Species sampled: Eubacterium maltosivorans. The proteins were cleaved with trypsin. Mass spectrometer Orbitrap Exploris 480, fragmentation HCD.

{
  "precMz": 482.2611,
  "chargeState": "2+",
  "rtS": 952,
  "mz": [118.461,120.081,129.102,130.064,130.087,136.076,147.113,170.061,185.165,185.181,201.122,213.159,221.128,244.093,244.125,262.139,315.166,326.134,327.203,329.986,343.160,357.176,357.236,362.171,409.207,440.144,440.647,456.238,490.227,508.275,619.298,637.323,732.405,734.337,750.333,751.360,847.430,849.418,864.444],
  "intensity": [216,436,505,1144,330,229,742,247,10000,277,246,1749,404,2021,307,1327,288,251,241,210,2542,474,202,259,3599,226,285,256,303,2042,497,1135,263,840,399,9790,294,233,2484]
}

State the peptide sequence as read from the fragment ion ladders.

The precursor is at m/z 482.2611, its charge is 2+, and its neutral mass is 962.508 Da.

y ladder as read from the C-terminus, with water plus a proton (19.018) as the base:
y1 147.113: +128.095 = K
y2 262.139: +115.026 = D
y3 409.207: +147.068 = F
y4 508.275: +99.068 = V
y5 637.323: +129.048 = E
y6 751.360: +114.037 = N
y7 864.444: +113.084 = L/I
How far from the last y ion to MH+? 99.07 = V

b ions: N-terminus first, starting mass one proton (1.007):
b2 213.159: +212.152 = possibly L/I + V
b3 327.203: +114.044 = N

The sequence assigned to this spectrum is VINEVFDK, and its computed mass is 962.507 Da. The masses do not tell L from I, so that choice is not read from the ladders.

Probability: 0.99
Ion assignments:
m/z 120.08: Imm-F
m/z 129.10: y1-H2O
m/z 130.09: y1-NH3
m/z 147.11: y1
m/z 185.17: a2
m/z 213.16: b2
m/z 244.09: internal NE
m/z 262.14: y2
m/z 327.20: b3
m/z 343.16: internal NEV
m/z 357.18: internal INE
m/z 362.17: internal VFD
m/z 409.21: y3
m/z 490.23: internal NEVF
m/z 508.28: y4
m/z 637.32: y5
m/z 734.34: y6-NH3
m/z 751.36: y6
m/z 864.44: y7